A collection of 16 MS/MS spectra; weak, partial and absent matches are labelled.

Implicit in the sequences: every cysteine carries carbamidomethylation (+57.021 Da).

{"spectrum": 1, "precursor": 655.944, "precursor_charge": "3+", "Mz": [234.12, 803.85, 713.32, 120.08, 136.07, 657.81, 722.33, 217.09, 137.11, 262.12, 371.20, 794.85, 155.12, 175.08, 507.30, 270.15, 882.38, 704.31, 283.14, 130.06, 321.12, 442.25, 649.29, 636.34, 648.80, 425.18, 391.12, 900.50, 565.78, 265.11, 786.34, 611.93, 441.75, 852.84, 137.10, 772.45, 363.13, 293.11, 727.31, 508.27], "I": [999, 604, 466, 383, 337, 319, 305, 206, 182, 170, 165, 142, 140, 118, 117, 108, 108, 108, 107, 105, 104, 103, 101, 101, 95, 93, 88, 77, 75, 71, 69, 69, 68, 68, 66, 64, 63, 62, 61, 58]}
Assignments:
155.12: y1
270.15: y2
371.20: y3
507.30: y4
636.34: y5
772.45: y6
900.50: y7
508.27: y8++
565.78: y9++
852.84: y13++
262.12: b2
425.18: b3
137.11: y1-H2O
441.75: y7-H2O++
442.25: y7-NH3++
657.81: y11-H3PO4++
722.33: y12-H3PO4++
803.85: y13-H3PO4++
234.12: a2
265.11: YE-CO internal
293.11: YE internal
120.08: immonium F
136.07: immonium Y
Best hit: NFYES[Phospho]DDDQK[Label:13C(6)15N(2)]EK[Label:13C(6)15N(2)]TDK[Label:13C(6)15N(2)] (99%)
Formula: C60[13C]18H117N14[15N]6O36P
Cleavages seen: 11 of 14

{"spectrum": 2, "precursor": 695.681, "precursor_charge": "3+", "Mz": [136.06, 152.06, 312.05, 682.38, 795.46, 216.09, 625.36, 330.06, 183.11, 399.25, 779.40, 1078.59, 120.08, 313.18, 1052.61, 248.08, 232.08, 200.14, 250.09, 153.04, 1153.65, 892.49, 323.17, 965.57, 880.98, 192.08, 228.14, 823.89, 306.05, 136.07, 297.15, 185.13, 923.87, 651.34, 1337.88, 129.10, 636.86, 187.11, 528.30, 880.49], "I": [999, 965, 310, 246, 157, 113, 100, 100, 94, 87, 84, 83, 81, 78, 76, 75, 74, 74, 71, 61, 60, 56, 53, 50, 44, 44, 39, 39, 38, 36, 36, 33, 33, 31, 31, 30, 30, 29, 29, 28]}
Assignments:
185.13: y1
399.25: y3
528.30: y4
625.36: y5
313.18: y5++
682.38: y6
795.46: y7
965.57: y9
1052.61: y10
1153.65: y11
228.14: b2
636.86: y12-H2O++
297.15: b3-H3PO4
Best hit: QVS[Phospho]ASELHTSGILGPETLR[Label:13C(6)15N(4)] (55%); QVSAS[Phospho]ELHTSGILGPETLR[Label:13C(6)15N(4)] (35%); QVSASELHT[Phospho]SGILGPETLR[Label:13C(6)15N(4)] (5%)

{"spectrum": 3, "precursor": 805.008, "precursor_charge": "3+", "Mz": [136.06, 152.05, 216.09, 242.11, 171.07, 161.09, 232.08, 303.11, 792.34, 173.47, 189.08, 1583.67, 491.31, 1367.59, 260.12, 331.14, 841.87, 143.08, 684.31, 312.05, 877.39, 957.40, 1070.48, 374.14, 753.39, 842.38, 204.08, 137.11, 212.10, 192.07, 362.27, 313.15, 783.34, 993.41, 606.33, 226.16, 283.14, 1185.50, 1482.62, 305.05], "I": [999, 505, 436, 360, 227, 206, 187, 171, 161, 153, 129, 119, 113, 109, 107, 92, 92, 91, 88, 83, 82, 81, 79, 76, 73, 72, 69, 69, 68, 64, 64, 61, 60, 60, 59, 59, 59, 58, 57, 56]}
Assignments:
226.16: y2
362.27: y3
491.31: y4
606.33: y5
753.39: y6
1070.48: y9
1185.50: y10
189.08: b2
260.12: b3
137.11: y1-H2O
684.31: y12-H3PO4++
1482.62: y13-H3PO4
1583.67: y14-H3PO4
792.34: y14-H3PO4++
877.39: y16-H3PO4++
957.40: y17-H3PO4++
171.07: b2-H2O
242.11: b3-H2O
313.15: b4-H2O
161.09: a2
143.08: AA internal
204.08: AC-CO internal
232.08: AC internal
303.11: AAC internal
331.14: CAV internal
374.14: AAAC internal
Best hit: TSAAACAVTDLS[Phospho]DDSDFDEK[Label:13C(6)15N(2)]AK[Label:13C(6)15N(2)] (95%)
Formula: C82[13C]12H150N21[15N]4O44PS
Cleavages seen: 9 of 21

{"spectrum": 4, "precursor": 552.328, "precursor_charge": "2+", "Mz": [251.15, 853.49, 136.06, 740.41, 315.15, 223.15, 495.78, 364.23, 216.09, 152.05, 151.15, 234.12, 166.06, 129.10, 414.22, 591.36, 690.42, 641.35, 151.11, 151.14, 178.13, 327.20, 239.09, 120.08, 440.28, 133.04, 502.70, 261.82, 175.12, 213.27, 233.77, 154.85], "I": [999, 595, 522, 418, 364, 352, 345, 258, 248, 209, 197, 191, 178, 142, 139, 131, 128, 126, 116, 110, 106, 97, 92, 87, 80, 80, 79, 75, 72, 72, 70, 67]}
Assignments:
315.15: y2
414.22: y3
641.35: y5
740.41: y6
853.49: y7
495.78: y8++
251.15: b2
364.23: b3
591.36: b5
690.42: b6
223.15: a2
327.20: VQV internal
440.28: IVQV internal
133.04: immonium C(cam)
Best hit: LHIVQVVCK[Label:13C(6)15N(2)] (99%)
Formula: C43[13C]6H86N12[15N]2O12S
Cleavages seen: 7 of 8

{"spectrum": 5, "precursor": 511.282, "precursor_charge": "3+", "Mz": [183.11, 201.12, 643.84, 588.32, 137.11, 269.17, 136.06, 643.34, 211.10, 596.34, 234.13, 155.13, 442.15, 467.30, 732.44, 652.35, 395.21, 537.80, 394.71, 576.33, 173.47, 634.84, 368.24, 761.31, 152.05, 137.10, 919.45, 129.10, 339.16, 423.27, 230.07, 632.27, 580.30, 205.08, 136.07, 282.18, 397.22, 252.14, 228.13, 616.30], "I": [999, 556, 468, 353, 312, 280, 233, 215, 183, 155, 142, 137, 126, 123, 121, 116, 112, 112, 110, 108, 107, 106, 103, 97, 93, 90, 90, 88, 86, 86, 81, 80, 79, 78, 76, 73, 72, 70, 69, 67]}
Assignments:
155.13: y1
269.17: y2
368.24: y3
467.30: y4
596.34: y5
732.44: y6
423.27: y7++
537.80: y9++
588.32: y10++
652.35: y11++
137.11: y1-H2O
252.14: y2-NH3
643.34: y11-H2O++
643.84: y11-NH3++
211.10: b2-H2O
339.16: b3-H2O
919.45: b8-NH3
201.12: a2
228.13: VQ internal
230.07: ND internal
Best hit: EVQTNDLK[Label:13C(6)15N(2)]EVVNK[Label:13C(6)15N(2)] (99%)
Formula: C52[13C]12H110N14[15N]4O24
Cleavages seen: 10 of 12

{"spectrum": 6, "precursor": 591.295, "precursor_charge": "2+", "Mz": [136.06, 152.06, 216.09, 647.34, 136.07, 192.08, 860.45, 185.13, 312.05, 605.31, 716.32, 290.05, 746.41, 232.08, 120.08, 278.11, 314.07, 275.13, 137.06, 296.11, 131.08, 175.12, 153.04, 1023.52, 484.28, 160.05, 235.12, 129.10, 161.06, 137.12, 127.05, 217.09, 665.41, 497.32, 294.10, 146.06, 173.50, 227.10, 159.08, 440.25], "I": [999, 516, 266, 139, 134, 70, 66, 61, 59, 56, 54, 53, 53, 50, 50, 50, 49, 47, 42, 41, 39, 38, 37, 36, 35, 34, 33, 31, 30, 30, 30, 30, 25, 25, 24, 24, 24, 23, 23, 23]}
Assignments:
185.13: y1
484.28: y4
647.34: y5
746.41: y6
860.45: y7
1023.52: y8
159.08: b2
131.08: a2
136.07: immonium Y
Best hit: SAYNVYVAER[Label:13C(6)15N(4)] (99%)
Formula: C46[13C]6H78N10[15N]4O17
Cleavages seen: 6 of 9

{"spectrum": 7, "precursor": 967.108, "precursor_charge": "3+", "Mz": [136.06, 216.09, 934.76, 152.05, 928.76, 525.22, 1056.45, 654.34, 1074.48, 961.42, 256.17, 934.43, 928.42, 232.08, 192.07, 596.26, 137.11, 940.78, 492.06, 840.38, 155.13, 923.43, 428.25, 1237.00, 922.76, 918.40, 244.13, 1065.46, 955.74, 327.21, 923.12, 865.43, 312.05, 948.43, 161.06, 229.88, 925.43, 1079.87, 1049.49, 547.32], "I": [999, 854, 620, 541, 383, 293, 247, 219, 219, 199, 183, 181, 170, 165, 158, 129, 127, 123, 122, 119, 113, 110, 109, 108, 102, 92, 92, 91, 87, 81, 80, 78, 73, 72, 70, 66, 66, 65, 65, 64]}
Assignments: -
Best hit: not identified

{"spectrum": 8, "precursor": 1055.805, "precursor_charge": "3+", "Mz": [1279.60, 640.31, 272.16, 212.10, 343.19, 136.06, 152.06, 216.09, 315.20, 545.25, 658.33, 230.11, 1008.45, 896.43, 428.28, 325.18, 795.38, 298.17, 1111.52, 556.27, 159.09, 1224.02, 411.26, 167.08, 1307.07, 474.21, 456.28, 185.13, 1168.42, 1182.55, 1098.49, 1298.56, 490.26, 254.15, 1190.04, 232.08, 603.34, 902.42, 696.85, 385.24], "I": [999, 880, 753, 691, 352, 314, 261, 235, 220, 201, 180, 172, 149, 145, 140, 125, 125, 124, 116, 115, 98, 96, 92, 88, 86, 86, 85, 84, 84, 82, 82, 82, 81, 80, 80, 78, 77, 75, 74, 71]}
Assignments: -
Best hit: unassigned

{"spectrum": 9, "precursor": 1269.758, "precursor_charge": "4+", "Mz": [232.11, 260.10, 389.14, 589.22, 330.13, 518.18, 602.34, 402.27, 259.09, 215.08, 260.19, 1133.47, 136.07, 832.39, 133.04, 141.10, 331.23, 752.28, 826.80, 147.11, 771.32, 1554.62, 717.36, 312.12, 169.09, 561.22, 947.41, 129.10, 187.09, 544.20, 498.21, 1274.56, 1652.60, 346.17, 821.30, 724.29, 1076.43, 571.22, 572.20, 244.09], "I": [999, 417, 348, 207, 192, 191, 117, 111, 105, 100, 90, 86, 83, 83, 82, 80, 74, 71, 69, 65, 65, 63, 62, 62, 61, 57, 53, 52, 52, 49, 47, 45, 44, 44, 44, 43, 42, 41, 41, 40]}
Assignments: -
Best hit: no reliable match

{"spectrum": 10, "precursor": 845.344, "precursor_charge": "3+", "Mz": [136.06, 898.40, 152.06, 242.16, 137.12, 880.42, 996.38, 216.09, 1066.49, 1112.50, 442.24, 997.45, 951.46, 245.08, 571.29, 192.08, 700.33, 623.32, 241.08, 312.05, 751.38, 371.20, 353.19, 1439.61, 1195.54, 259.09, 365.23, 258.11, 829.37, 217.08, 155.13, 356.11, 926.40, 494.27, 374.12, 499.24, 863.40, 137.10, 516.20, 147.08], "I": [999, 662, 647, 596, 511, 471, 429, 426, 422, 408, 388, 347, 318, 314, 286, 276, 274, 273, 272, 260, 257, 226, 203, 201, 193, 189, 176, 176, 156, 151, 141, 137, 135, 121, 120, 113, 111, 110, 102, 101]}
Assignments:
155.13: y1
242.16: y2
371.20: y3
442.24: y4
571.29: y5
700.33: y6
829.37: y7
996.38: y8
365.23: b3
494.27: b4
623.32: b5
751.38: b6
880.42: b7
951.46: b8
1066.49: b9
1195.54: b10
1439.61: b12
137.12: y1-H2O
353.19: y3-H2O
898.40: y8-H3PO4
997.45: y9-H3PO4
499.24: y9-H3PO4++
1112.50: y10-H3PO4
863.40: b7-NH3
217.08: ES internal
241.08: EE-H2O internal
245.08: DE internal
258.11: EQ internal
259.09: EE internal
356.11: DEE-H2O internal
374.12: DEE internal
516.20: EEEQ internal
Best hit: K[Label:13C(6)15N(2)]VEEEQEADEEDVS[Phospho]EEEAESK[Label:13C(6)15N(2)] (99%)
Formula: C85[13C]12H153N20[15N]4O52P
Cleavages seen: 17 of 20

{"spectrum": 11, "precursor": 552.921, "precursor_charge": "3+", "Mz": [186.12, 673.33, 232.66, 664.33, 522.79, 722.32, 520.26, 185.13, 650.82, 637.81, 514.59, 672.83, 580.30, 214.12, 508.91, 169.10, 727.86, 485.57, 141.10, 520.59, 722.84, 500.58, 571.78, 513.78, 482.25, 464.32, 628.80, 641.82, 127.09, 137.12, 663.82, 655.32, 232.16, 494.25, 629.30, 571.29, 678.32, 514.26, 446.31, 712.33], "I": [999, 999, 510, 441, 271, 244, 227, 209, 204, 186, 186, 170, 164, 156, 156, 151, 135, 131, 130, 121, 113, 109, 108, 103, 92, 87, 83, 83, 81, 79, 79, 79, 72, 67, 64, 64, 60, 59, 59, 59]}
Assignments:
185.13: y1
464.32: y3
232.66: y3++
571.78: y8++
722.32: y11++
214.12: b2
446.31: y3-H2O
522.79: y8-H3PO4++
580.30: y9-H3PO4++
637.81: y10-H3PO4++
673.33: y11-H3PO4++
186.12: a2
520.26: prec-H3PO4+++
520.59: prec-H3PO4+++ M+1
Best hit: NVADDTR[Label:13C(6)15N(4)]S[Phospho]EDLR[Label:13C(6)15N(4)]R[Label:13C(6)15N(4)] (70%); NVADDT[Phospho]R[Label:13C(6)15N(4)]SEDLR[Label:13C(6)15N(4)]R[Label:13C(6)15N(4)] (25%)

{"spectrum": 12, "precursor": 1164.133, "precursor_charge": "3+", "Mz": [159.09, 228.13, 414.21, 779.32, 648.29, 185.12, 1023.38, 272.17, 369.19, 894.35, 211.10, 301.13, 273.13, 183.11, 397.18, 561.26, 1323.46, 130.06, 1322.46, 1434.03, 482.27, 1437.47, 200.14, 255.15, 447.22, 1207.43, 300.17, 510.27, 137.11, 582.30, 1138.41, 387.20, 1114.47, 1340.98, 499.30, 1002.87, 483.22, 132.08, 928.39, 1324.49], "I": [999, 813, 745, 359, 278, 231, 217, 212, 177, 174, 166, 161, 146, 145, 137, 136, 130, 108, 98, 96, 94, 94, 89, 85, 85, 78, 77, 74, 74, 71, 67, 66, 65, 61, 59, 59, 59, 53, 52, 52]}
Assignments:
185.12: y1
447.22: y3
561.26: y4
648.29: y5
779.32: y6
894.35: y7
1138.41: y9
228.13: b2
414.21: b3
1322.46: y11-H3PO4
1323.46: y20-NH3++
211.10: b2-NH3
397.18: b3-NH3
510.27: b4-NH3
200.14: a2
272.17: WL-CO internal
273.13: NW-CO internal
300.17: WL internal
301.13: NW internal
369.19: WLS-H2O internal
387.20: WLS internal
159.09: immonium W
Best hit: LNWLSVDFNNWK[Label:13C(6)15N(2)]DWEDDS[Phospho]DEDMSNFDR[Label:13C(6)15N(4)] (99%)
Formula: C136[13C]12H203N32[15N]6O56PS
Cleavages seen: 9 of 26

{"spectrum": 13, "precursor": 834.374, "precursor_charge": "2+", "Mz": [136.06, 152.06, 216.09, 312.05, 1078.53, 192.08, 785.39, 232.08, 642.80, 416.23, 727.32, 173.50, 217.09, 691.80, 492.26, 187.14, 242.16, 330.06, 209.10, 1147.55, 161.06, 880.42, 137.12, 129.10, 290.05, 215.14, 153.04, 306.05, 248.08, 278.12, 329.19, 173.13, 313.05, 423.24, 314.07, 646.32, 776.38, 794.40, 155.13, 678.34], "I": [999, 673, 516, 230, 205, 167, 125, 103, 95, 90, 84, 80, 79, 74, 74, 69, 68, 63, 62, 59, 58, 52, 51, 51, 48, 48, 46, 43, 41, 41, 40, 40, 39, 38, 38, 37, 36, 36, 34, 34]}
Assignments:
155.13: y1
242.16: y2
329.19: y3
416.23: y4
646.32: y6
880.42: y8
1078.53: y10
691.80: y12++
727.32: y13++
215.14: b2
423.24: b4
137.12: y1-H2O
776.38: y7-NH3
1147.55: y11-H3PO4
642.80: y12-H3PO4++
678.34: y13-H3PO4++
492.26: b5-H3PO4
187.14: a2
785.39: prec-H3PO4++
Best hit: TIAHS[Phospho]PTSFTESSSK[Label:13C(6)15N(2)] (99%)
Formula: C61[13C]6H107N16[15N]2O29P
Cleavages seen: 10 of 14

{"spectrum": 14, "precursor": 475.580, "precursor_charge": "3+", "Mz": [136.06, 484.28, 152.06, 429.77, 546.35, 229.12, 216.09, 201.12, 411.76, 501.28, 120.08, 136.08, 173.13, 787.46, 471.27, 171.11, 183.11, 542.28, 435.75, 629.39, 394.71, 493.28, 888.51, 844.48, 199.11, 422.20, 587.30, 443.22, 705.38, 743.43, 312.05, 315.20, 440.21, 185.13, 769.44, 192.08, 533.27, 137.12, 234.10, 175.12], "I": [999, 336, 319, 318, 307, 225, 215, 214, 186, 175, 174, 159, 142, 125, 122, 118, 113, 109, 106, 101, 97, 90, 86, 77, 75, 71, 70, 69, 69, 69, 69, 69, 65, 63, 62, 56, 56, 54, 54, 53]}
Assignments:
546.35: y4
443.22: y7++
542.28: y9++
229.12: b2
137.12: y1-H2O
629.39: y5-H3PO4
315.20: y5-H3PO4++
787.46: y7-H3PO4
888.51: y8-H3PO4
493.28: y9-H3PO4++
533.27: y9-H2O++
201.12: a2
Best hit: LDIPTGTT[Phospho]PQR[Label:13C(6)15N(4)]K[Label:13C(6)15N(2)] (98%)
Formula: C45[13C]12H100N11[15N]6O22P
Cleavages seen: 4 of 11

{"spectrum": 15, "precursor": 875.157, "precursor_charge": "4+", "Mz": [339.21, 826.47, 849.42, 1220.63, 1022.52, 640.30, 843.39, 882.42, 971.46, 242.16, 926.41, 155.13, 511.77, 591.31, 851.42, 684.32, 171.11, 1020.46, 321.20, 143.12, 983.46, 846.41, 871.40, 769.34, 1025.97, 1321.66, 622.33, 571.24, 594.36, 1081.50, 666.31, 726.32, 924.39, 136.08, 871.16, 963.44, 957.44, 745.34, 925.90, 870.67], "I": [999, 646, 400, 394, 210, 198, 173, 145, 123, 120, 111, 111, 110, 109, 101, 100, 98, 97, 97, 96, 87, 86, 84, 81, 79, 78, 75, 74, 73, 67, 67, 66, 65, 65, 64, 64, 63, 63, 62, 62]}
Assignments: -
Best hit: unassigned

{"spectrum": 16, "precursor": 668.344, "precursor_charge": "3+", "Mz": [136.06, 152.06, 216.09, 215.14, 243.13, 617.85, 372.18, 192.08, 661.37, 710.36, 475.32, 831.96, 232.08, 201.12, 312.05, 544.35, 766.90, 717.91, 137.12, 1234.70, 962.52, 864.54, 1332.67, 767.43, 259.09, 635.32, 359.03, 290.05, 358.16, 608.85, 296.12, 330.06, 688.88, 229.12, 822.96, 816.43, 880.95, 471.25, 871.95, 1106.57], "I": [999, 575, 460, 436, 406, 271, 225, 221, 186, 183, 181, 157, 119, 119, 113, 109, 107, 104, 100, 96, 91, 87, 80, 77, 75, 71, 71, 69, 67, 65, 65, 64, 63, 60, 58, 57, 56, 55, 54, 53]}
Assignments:
475.32: y4
962.52: y8
1106.57: y10
1332.67: y12
710.36: y13++
766.90: y14++
816.43: y15++
880.95: y16++
243.13: b2
372.18: b3
471.25: b4
137.12: y1-H2O
544.35: y5-H3PO4
864.54: y8-H3PO4
1234.70: y12-H3PO4
617.85: y12-H3PO4++
661.37: y13-H3PO4++
717.91: y14-H3PO4++
831.96: y16-H3PO4++
871.95: y16-H2O++
215.14: a2
201.12: LS internal
229.12: EV internal
259.09: EE internal
358.16: EEV internal
Best hit: IEEVLSPEGSPSK[Label:13C(6)15N(2)]S[Phospho]PSK[Label:13C(6)15N(2)]K[Label:13C(6)15N(2)] (95%)
Formula: C64[13C]18H140N15[15N]6O33P
Cleavages seen: 8 of 17

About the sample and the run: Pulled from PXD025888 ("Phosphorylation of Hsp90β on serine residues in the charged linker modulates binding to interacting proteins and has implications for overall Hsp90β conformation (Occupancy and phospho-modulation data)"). Taxon: Homo sapiens. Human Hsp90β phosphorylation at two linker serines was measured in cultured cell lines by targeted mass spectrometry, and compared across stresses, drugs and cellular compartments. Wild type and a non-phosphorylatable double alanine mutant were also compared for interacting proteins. Tandem mass spectra were obtained on Orbitrap Fusion.